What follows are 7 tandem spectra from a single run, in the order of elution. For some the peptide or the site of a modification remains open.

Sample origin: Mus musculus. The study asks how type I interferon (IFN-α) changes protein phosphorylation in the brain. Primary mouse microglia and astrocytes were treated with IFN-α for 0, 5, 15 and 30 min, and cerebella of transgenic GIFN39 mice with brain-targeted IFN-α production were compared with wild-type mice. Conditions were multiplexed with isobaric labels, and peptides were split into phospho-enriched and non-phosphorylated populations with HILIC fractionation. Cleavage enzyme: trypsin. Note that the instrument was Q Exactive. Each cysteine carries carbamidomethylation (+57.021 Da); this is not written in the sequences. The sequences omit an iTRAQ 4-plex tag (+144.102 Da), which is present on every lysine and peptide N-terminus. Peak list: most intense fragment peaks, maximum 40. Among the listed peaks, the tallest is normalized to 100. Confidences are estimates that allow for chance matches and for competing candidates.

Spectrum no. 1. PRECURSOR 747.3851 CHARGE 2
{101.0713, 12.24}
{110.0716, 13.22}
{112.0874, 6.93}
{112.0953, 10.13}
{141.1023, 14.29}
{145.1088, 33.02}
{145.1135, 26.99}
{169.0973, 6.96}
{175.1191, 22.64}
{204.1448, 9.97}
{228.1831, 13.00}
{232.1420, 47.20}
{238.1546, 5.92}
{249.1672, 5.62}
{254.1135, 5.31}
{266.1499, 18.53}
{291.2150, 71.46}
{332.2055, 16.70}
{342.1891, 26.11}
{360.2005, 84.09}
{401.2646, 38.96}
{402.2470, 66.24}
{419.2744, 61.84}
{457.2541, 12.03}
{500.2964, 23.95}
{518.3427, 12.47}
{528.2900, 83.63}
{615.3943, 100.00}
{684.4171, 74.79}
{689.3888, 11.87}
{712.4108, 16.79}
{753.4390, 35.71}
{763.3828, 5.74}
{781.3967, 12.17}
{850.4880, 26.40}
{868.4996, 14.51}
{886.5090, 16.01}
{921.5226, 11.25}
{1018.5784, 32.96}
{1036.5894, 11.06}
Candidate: SQPAPSS(+79.97)PVQK
How sure: 90%
Next best: SQPAPS(+79.97)SPVQK - 10%
Localization is not certain.
Molecular formula: C56[13C]6H105N16[15N]2O22P; Precursor error: +1.7 ppm; Measured neutral mass: 1492.756 Da; Order not fixed by the main ion series: P5-S7
Identified fragments (first sequence): 101.0713 imm. Q | 141.1023 int PA-CO | 145.1088 whole tag | 169.0973 int PA | 204.1448 a1 | 232.1420 b1 | 266.1499 int PAP | 291.2150 y1 | 332.2055 a2 | 342.1891 b2-H2O | 360.2005 b2 | 401.2646 y2-H2O | 402.2470 y2-NH3 | 419.2744 y2 | 457.2541 b3 | 500.2964 a4 | 518.3427 y3 | 528.2900 b4 | 615.3943 y4 | 684.4171 y5-H3PO4 | 781.3967 b7-H3PO4 | 868.4996 y7-H3PO4 | 1036.5894 y9-H3PO4

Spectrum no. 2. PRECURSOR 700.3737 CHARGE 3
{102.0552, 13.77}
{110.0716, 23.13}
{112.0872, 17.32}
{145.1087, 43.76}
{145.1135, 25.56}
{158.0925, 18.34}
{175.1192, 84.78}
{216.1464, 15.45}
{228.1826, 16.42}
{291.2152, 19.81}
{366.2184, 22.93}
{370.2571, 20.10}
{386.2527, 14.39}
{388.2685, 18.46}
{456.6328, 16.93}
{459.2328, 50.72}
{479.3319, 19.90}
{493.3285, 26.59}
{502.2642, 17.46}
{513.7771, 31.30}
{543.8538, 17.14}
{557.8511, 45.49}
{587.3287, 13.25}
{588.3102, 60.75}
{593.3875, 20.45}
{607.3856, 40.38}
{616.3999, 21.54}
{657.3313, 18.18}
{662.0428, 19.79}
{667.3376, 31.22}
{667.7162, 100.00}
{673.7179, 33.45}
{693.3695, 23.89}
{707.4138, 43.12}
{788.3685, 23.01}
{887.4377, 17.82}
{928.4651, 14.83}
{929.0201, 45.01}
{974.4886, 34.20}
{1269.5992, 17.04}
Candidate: KAQPKEVMS(+79.97)PTGSAR
How sure: 99%
Molecular formula: C78[13C]9H152N24[15N]3O28PS; Precursor error: +1.0 ppm; From protein: RNA-binding protein Musashi homolog 1 (Msi1, Q61474); Measured neutral mass: 2098.099 Da; Order not fixed by the main ion series: K1-Q3, P4-K5, M8-S9, P10-A14
Identified fragments: 102.0552 imm. E | 112.0872 imm. R-NH3 | 145.1087 whole tag | 158.0925 y1-NH3 | 175.1192 y1 | 370.2571 int PK | 493.3285 b5(2+) | 557.8511 b6(2+) | 588.3102 y6 | 607.3856 b7(2+) | 616.3999 b3 | 657.3313 y7-H3PO4 | 667.7162 precursor-H3PO4(3+) | 693.3695 y12-H3PO4(2+) | 707.4138 b9-H3PO4(2+) | 788.3685 y8-H3PO4 | 887.4377 y9-H3PO4

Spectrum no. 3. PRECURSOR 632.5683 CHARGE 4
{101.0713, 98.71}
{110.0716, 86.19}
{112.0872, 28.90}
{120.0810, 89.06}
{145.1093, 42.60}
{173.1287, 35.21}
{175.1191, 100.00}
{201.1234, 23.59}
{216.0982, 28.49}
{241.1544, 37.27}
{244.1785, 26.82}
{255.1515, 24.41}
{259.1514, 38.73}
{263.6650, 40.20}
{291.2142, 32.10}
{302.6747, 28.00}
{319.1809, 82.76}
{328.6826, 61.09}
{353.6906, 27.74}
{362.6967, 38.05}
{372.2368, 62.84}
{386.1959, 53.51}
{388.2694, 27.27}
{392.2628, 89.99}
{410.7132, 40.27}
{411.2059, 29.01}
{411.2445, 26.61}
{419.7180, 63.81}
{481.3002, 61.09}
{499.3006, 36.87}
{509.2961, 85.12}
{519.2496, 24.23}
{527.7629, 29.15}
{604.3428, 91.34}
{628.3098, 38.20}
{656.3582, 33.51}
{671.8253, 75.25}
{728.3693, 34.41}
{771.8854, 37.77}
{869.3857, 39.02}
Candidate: NLHQSNFSLSGAQIDDNNPRR
How sure: 99%
Molecular formula: C102[13C]3H167N36[15N]O36; Precursor error: -0.2 ppm; From protein: Dihydropyrimidinase-related protein 1 (Crmp1, P97427); Measured neutral mass: 2526.244 Da; Order not fixed by the main ion series: G11-D15, N17-R20
Identified fragments: 101.0713 imm. Q | 110.0716 imm. H | 112.0872 imm. R-NH3 | 120.0810 imm. F | 145.1093 whole tag | 173.1287 int SL-CO | 175.1191 y1 | 201.1234 int SL | 216.0982 int QS | 255.1515 b3(2+) | 259.1514 b1 | 319.1809 b4(2+) | 328.6826 y5(2+) | 353.6906 b5-H2O(2+) | 362.6967 b5(2+) | 372.2368 b2 | 386.1959 y6(2+) | 410.7132 b6-H2O(2+) | 411.2059 b6-NH3(2+) | 411.2445 y3-NH3 | 419.7180 b6(2+) | 481.3002 a3 | 509.2961 b3 | 527.7629 b8-H2O(2+) | 628.3098 y11(2+) | 656.3582 y5 | 671.8253 y12(2+) | 728.3693 y13(2+) | 771.8854 y14(2+) | 869.3857 y7-NH3

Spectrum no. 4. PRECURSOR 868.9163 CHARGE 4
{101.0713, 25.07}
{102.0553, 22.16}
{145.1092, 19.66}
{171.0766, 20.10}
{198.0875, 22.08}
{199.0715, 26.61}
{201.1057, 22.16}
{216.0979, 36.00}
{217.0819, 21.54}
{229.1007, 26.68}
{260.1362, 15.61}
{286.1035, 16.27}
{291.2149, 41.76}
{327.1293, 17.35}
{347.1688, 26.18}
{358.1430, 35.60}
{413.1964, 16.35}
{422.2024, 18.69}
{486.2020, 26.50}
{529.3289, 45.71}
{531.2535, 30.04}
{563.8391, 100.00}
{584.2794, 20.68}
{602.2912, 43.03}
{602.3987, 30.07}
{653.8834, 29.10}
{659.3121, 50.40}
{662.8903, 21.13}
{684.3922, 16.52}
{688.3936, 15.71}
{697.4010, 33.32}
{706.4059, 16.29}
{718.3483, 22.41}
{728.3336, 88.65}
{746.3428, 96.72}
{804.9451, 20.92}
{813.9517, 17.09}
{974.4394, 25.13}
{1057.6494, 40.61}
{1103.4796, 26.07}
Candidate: DSPSAGSPMEQSESTLSQSPTS(+79.97)PTTRPTLK
How sure: 95%
Molecular formula: C135[13C]6H235N38[15N]2O57PS; Precursor error: +1.2 ppm; From protein: Rho guanine nucleotide exchange factor 17 (Arhgef17, Q80U35); Measured neutral mass: 3471.636 Da; Order not fixed by the main ion series: P3-S4, P8-M9, Q11-S22, P23-R26, P27-L29
Identified fragments: 101.0713 imm. Q | 102.0553 imm. E | 145.1092 whole tag | 198.0875 int QS-H2O | 199.0715 int SE-H2O | 201.1057 int PM-CO | 216.0979 int QS | 217.0819 int SE | 229.1007 int PM | 260.1362 b1 | 291.2149 y1 | 347.1688 b2 | 358.1430 int PME | 486.2020 int PMEQ | 529.3289 y8(2+) | 531.2535 b4 | 563.8391 y9-H3PO4(2+) | 584.2794 b5-H2O | 602.2912 b5 | 602.3987 y4 | 659.3121 b6 | 662.8903 y11-H3PO4(2+) | 706.4059 y12-H3PO4(2+) | 718.3483 a7 | 728.3336 b7-H2O | 746.3428 b7 | 813.9517 y14-H3PO4(2+) | 974.4394 b9 | 1057.6494 y8 | 1103.4796 b10

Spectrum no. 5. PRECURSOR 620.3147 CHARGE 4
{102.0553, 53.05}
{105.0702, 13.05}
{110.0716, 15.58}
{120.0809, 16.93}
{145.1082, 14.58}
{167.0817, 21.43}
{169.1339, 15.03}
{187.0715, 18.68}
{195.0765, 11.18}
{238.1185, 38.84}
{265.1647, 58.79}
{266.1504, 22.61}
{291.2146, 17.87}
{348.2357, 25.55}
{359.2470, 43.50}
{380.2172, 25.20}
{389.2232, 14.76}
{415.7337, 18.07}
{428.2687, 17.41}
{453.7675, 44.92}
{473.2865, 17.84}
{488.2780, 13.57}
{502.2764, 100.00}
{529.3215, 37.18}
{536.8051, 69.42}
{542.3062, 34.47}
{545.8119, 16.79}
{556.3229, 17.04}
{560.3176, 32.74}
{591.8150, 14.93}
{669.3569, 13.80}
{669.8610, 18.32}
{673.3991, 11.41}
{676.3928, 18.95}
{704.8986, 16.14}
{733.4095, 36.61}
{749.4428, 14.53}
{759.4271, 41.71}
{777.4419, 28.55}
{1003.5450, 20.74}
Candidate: RIDFTPVS(+79.97)PAPS(+79.97)PTRGFGK
How sure: 75%
Next best: RIDFT(+79.97)PVSPAPS(+79.97)PTRGFGK - 10%
Localization is not certain.
Measured neutral mass: 2477.230 Da
Identified fragments (first sequence): 120.0809 imm. F | 145.1082 whole tag | 265.1647 b3(2+) | 266.1504 int PAP | 291.2146 y1 | 348.2357 y2 | 380.2172 b5-H2O(2+) | 389.2232 b5(2+) | 453.7675 y7(2+) | 488.2780 y8-H3PO4(2+) | 529.3215 b3 | 536.8051 y9-H3PO4(2+) | 676.3928 b4 | 749.4428 a5 | 759.4271 b5-H2O | 777.4419 b5

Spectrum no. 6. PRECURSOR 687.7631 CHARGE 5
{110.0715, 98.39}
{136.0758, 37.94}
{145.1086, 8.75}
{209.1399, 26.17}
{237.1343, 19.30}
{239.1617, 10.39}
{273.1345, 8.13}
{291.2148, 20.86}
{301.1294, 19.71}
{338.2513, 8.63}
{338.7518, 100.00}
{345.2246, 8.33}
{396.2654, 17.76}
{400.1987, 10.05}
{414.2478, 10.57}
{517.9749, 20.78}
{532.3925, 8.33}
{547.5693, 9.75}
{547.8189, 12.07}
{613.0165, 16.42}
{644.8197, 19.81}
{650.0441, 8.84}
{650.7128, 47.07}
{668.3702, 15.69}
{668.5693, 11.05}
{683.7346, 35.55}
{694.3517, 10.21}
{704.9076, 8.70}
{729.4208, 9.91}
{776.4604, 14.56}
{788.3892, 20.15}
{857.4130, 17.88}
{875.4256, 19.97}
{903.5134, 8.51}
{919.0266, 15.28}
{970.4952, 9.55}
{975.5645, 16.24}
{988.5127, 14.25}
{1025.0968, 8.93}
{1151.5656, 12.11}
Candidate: SLS(+79.97)TSGESLYHVLGLDKNATSDDIKK
How sure: 70%
Next best: SLST(+79.97)SGESLYHVLGLDKNATSDDIKK - 15%; SLSTS(+79.97)GESLYHVLGLDKNATSDDIKK - 10%
Localization is not certain.
From protein: DnaJ homolog subfamily C member 5 (Dnajc5, P60904); Measured neutral mass: 3433.779 Da
Identified fragments (first sequence): 110.0715 imm. H | 136.0758 imm. Y | 145.1086 whole tag | 209.1399 int HV-CO | 237.1343 int HV | 273.1345 int YH-CO | 291.2148 y1 | 301.1294 int YH | 338.7518 y3(2+) | 345.2246 b2 | 396.2654 y4(2+) | 400.1987 int YHV | 414.2478 b3-H3PO4 | 517.9749 y10(3+) | 547.8189 y7(2+) | 613.0165 y13(3+) | 644.8197 b11-H3PO4(2+) | 650.7128 y14(3+) | 683.7346 y15(3+) | 694.3517 b12-H3PO4(2+) | 729.4208 y16(3+) | 776.4604 y10(2+) | 788.3892 b7-H3PO4 | 875.4256 b8-H3PO4 | 919.0266 y13(2+) | 975.5645 y14(2+) | 988.5127 b9-H3PO4 | 1025.0968 y15(2+) | 1151.5656 b10-H3PO4

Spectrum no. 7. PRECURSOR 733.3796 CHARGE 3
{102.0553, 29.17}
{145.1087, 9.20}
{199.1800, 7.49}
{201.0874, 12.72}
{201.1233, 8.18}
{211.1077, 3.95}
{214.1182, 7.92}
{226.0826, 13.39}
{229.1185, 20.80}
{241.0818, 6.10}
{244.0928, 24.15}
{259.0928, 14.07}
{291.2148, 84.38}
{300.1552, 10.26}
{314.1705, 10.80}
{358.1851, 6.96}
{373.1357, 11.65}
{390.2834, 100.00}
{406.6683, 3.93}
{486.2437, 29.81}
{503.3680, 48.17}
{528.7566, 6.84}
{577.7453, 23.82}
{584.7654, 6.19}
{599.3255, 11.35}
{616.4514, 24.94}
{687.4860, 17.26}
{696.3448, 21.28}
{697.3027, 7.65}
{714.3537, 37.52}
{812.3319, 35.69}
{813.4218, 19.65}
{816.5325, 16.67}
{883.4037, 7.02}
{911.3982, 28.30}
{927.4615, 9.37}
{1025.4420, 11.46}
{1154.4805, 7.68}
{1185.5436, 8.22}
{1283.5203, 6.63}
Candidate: GSS(+79.97)QLDVNEEVEALIVK
How sure: 70%
Next best: GS(+79.97)SQLDVNEEVEALIVK - 30%
Localization is not certain.
From protein: Multidrug resistance-associated protein 1 (Abcc1, O35379); Measured neutral mass: 2197.117 Da
Identified fragments (first sequence): 102.0553 imm. E | 145.1087 whole tag | 201.0874 int EA | 201.1233 int LD-CO | 214.1182 int VN | 226.0826 int NE-H2O | 229.1185 int LD | 241.0818 int EE-H2O | 244.0928 int NE | 259.0928 int EE | 291.2148 y1 | 300.1552 int VEA | 314.1705 int EAL | 358.1851 b3-H3PO4 | 373.1357 int NEE | 390.2834 y2 | 486.2437 b4-H3PO4 | 503.3680 y3 | 599.3255 b5-H3PO4 | 616.4514 y4 | 687.4860 y5 | 697.3027 b5 | 714.3537 b6-H3PO4 | 812.3319 b6 | 813.4218 b7-H3PO4 | 816.5325 y6 | 883.4037 a7 | 911.3982 b7 | 927.4615 b8-H3PO4 | 1025.4420 b8 | 1154.4805 b9 | 1185.5436 b10-H3PO4 | 1283.5203 b10